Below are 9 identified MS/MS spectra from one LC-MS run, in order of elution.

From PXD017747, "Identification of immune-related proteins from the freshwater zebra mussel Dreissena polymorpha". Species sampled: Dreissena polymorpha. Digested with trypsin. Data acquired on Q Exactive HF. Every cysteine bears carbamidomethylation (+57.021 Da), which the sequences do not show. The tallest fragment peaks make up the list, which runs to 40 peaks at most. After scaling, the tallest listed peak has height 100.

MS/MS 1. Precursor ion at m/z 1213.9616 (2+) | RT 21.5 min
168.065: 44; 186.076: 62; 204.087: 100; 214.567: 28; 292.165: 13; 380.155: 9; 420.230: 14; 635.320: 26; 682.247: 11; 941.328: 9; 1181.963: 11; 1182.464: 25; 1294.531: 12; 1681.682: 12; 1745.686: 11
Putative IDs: {"YKCDDGSDQCQCM(ox)QSQCIK": "90%"}
Mods: oxidation on M13
Molecular formula: C92H147N29O38S5
Calculated mass: 2425.9065 Da
Intensity explained: 37%
Source protein: Alpha-macroglobulin receptor-binding domain-containing protein (DPMN_187016, A0A9D4DN83)
Precursor neutral mass: 2425.909 Da
What each peak is:
635.320,y5
1182.464,prec-64(2+) iso1
420.230,y3
292.165,b2
1294.531,y10-64
1681.682,y14-64
682.247,b5
1181.963,prec-64(2+)
1745.686,y14
941.328,b8

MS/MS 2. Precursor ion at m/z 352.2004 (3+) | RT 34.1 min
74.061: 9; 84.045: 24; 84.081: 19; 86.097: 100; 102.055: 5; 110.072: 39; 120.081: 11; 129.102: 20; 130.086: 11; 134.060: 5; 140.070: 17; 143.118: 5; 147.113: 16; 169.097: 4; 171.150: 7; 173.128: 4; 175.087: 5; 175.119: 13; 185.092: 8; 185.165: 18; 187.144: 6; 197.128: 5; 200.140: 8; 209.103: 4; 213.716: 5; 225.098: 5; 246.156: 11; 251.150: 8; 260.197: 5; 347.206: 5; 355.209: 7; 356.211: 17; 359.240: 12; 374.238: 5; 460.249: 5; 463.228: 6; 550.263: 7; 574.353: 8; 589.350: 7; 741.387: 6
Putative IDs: {"ETLHSLNIK": "98%"}
Mods: none
Molecular formula: C46H79N13O15
Calculated mass: 1053.5819 Da
Intensity explained: 64%
Precursor neutral mass: 1053.579 Da
What each peak is:
86.097,immonium L/I
110.072,immonium H
84.045,immonium E-18
129.102,y1-18
84.081,immonium K-17
356.211,y6(2+)
147.113,y1
130.086,y1-17
74.061,y1(2+)
574.353,y5
251.150,internal-LH
550.263,b5-18
463.228,b4-18
260.197,y2
347.206,y6-18(2+)
225.098,internal-HS
374.238,y3
102.055,a1

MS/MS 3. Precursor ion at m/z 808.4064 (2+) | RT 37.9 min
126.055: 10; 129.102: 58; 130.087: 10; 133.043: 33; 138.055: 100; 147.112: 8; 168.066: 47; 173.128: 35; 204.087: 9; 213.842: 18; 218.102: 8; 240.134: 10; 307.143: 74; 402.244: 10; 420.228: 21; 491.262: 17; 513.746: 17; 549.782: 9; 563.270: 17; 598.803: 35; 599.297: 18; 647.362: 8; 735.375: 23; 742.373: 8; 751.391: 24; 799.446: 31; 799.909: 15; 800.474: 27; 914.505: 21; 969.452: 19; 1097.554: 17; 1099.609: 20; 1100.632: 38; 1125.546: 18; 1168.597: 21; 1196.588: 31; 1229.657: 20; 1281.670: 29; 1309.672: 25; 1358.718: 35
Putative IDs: {"SICSHLRDGVALCK": "90%"}
Mods: only the fixed ones
Molecular formula: C66H114N22O21S2
Calculated mass: 1614.7970 Da
Intensity explained: 50%
Source protein: Calponin-homology (CH) domain-containing protein (DPMN_010357, A0A9D4S1G5)
Precursor neutral mass: 1614.798 Da
What each peak is:
307.143,y2
129.102,y1-18
173.128,a2
598.803,b11(2+)
133.043,immonium C(cam)
1196.588,b11
1281.670,a12
1309.672,b12
420.228,y3
1168.597,a11
969.452,b8
1125.546,b10
513.746,b9(2+)
563.270,b10(2+)
1097.554,a10
491.262,y4
130.087,y1-17
647.362,y6
147.112,y1

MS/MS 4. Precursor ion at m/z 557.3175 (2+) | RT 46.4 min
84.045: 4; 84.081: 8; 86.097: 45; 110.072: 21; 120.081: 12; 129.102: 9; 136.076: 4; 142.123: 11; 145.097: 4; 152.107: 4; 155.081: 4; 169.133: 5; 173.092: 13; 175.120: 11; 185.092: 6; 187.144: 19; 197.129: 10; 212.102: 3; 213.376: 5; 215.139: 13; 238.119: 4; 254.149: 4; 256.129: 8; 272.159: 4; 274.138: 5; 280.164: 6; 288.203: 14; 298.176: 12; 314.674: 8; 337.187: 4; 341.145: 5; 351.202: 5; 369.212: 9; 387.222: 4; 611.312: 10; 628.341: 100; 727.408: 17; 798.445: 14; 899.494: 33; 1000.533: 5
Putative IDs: {"LTTAVPNELR": "99%"}
Mods: none
Molecular formula: C48H84N14O16
Calculated mass: 1112.6190 Da
Intensity explained: 78%
Source protein: Fibrinogen C-terminal domain-containing protein (DPMN_008971, A0A9D4RXT6)
Precursor neutral mass: 1112.620 Da
What each peak is:
628.341,y5
86.097,immonium L/I
899.494,y8
187.144,a2
727.408,y6
288.203,y2
798.445,y7
215.139,b2
173.092,internal-TA
298.176,b3-18
175.120,y1
197.129,b2-18
611.312,y5-17
369.212,b4-18
314.674,y5(2+)
256.129,internal-TTA-18
341.145,internal-PNE
274.138,internal-TTA
1000.533,y9
84.045,immonium E-18
272.159,internal-TAV
254.149,internal-TAV-18
387.222,b4
145.097,internal-TA-28
155.081,internal-TA-18
212.102,internal-PN

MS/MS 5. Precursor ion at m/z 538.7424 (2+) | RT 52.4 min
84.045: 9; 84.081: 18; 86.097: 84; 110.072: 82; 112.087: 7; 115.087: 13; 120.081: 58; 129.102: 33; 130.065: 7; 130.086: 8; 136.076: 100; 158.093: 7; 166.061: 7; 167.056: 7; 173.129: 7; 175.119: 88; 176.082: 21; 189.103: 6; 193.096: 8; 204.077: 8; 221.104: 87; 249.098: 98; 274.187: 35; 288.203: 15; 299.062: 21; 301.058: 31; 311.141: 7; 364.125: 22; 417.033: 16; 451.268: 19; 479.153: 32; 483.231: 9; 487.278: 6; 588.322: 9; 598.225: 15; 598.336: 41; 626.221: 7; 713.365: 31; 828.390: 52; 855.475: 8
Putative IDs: {"(pyro)-QHDDFYLR": "99%"}
Mods: cyclisation to pyroglutamate on the N-terminus
Molecular formula: C49H65N13O15
Calculated mass: 1075.4723 Da
Intensity explained: 76%
Precursor neutral mass: 1075.470 Da
What each peak is:
136.076,immonium Y
249.098,b2
175.119,y1
221.104,a2
86.097,immonium L/I
110.072,immonium H
120.081,immonium F
828.390,y6
598.336,y4
479.153,b4
713.365,y5
364.125,b3
451.268,y3
288.203,y2
598.225,a5
84.045,a1
483.231,y7(2+)
311.141,internal-FY
112.087,immonium R-17
626.221,b5
158.093,y1-17

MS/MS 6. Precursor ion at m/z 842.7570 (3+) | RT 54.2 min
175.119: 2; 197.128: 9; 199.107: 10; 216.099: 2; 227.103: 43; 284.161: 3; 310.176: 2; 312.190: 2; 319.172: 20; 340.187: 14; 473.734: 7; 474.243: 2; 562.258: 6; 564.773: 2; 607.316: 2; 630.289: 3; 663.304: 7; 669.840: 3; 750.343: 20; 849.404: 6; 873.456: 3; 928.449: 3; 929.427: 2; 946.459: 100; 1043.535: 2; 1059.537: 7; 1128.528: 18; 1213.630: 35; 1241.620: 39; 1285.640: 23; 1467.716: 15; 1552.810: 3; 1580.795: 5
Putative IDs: {"AGSGSGGRPVSTGGLPEIPVSTGADSGR": "90%"}
Mods: none
Molecular formula: C103H172N34O40
Calculated mass: 2525.2470 Da
Intensity explained: 97%
Source protein: Uncharacterized protein (DPMN_031324, A0A9D4RH80)
Precursor neutral mass: 2525.249 Da
What each peak is:
946.459,y10
227.103,internal-PE
1241.620,b15
1213.630,a15
1285.640,y13
750.343,y8
319.172,y3
1128.528,b14
1467.716,b17
340.187,internal-LPE
199.107,internal-PE-28
197.128,internal-PV
1059.537,y11
663.304,y7
473.734,y10(2+)
562.258,y6
849.404,y9
1580.795,b18
928.449,y10-18
630.289,b8
1552.810,a18
669.840,b16(2+)
284.161,internal-PVS
929.427,y10-17
564.773,b14(2+)
175.119,y1
216.099,b3

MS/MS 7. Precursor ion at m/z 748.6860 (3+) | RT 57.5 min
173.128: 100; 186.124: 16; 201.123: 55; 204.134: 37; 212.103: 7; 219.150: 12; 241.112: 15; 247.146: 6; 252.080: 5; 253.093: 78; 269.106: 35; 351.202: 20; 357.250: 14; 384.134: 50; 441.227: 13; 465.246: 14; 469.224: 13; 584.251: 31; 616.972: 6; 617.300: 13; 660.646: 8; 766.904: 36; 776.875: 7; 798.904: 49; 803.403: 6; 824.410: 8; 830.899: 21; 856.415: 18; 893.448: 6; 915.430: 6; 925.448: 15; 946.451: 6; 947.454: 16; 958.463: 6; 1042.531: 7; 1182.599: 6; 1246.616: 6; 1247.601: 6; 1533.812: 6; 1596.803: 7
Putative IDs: {"SIMHDPM(ox)AM(ox)RPFLGYNFGK": "90%"}
Mods: oxidation on M7 and oxidation on M9
Molecular formula: C100H150N26O27S3
Calculated mass: 2243.0326 Da
Intensity explained: 55%
Source protein: phosphoenolpyruvate carboxykinase (GTP) (DPMN_174514, A0A9D4E6I1)
Precursor neutral mass: 2243.036 Da
What each peak is:
173.128,a2
201.123,b2
384.134,internal-MHD
798.904,y14-64(2+)
204.134,y2
584.251,b5
830.899,y14(2+)
351.202,y3
186.124,y2-18
465.246,y4
441.227,a4
469.224,b4
1042.531,y9
1596.803,y14-64

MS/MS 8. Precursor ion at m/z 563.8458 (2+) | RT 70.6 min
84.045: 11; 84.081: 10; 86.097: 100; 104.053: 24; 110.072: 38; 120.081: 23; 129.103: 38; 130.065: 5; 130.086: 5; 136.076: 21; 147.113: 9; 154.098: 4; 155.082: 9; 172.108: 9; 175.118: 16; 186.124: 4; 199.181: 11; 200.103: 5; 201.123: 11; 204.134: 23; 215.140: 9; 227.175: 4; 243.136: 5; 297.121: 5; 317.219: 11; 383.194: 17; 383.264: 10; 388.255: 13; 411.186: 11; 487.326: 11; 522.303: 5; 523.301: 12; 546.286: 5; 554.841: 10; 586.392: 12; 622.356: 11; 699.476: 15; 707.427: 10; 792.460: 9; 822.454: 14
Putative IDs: {"QADILVVAIGK": "99%"}
Mods: none
Molecular formula: C51H91N13O15
Calculated mass: 1125.6758 Da
Intensity explained: 60%
Source protein: C-1-tetrahydrofolate synthase, cytoplasmic (DPMN_089028, A0A9D4KVM2)
Precursor neutral mass: 1125.677 Da
What each peak is:
86.097,immonium L/I
129.103,y1-18
204.134,y2
699.476,y7
388.255,y4
586.392,y6
84.045,immonium Q-17
317.219,y3
487.326,y5
411.186,b4-17
199.181,internal-IL-28
622.356,b6-18
84.081,immonium K-17
383.264,internal-LVVA
554.841,prec-18(2+)
172.108,a2
792.460,b8-18
147.113,y1
130.086,y1-17
200.103,b2
297.121,b3-18
186.124,y2-18
227.175,internal-IL

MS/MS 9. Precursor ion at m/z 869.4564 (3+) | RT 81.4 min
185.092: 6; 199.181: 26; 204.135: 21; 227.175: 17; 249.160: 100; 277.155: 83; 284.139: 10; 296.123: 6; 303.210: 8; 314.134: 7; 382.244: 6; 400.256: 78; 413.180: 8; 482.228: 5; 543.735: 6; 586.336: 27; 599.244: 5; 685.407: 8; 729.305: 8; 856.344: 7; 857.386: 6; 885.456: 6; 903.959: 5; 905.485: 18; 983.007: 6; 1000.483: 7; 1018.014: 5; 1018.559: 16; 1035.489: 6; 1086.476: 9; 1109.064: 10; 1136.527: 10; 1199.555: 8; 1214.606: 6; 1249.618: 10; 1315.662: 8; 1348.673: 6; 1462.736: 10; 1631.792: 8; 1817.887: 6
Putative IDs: {"LYIPSESVNDKNDILGYVWPVGK": "90%"}
Mods: none
Molecular formula: C121H184N28O36
Calculated mass: 2605.3428 Da
Intensity explained: 69%
Source protein: Maltase (DPMN_083432, A0A9D3Y8W0)
Precursor neutral mass: 2605.347 Da
What each peak is:
249.160,a2
277.155,b2
400.256,y4
586.336,y5
199.181,internal-IL-28
204.135,y2
905.485,y8
227.175,internal-IL
1109.064,y20(2+)
284.139,internal-WP
685.407,y6
314.134,internal-PSE
382.244,y4-18
296.123,internal-PSE-18
185.092,internal-PS